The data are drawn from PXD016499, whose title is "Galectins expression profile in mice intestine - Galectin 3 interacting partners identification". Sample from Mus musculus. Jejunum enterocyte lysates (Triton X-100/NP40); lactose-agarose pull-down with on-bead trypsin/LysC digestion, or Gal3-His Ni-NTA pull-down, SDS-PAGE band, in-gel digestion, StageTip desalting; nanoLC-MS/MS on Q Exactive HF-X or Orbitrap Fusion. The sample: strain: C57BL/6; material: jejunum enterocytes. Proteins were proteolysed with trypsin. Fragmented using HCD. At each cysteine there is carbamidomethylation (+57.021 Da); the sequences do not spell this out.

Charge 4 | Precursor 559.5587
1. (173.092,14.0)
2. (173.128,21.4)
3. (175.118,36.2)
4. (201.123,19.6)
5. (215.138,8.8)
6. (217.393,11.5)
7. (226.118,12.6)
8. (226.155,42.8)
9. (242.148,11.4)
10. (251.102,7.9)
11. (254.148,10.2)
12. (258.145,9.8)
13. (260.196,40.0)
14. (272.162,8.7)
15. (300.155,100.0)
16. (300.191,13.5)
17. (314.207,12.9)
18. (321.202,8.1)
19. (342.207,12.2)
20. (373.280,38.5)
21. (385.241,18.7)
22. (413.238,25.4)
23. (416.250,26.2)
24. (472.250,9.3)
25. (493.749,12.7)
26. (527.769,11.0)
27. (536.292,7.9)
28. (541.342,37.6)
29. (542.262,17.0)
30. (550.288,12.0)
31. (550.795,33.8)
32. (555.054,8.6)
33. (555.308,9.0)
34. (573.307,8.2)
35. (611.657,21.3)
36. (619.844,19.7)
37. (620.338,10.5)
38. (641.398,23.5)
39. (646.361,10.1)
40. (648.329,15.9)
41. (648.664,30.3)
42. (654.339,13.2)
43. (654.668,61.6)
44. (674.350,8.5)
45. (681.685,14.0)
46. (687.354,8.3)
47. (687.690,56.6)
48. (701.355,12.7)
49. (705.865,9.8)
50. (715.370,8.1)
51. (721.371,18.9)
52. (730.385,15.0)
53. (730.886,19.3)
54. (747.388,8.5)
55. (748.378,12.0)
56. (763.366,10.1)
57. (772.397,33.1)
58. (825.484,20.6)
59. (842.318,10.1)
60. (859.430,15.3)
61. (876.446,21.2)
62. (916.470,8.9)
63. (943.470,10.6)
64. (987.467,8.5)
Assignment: SGPKPFSAPKPQTSPSPKPATK
Probability correct: 0.90
Mods: none; Formula: C101H163N27O30; Calculated monoisotopic mass: 2234.2059 Da; Matched intensity: 16%; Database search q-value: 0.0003; Protein match: Adenylyl cyclase-associated protein 1 (Cap1, P40124); Species: Mus musculus; Observed mass: 2234.206 Da
Ion assignments: 772.397 b8, 416.250 y4, 413.238 y8++, 641.398 y6, 825.484 y8, 619.844 y12++, 701.355 b7, 705.865 b14++, 555.308 parent-NH3++++, 555.054 parent-H2O++++, 321.202 y6++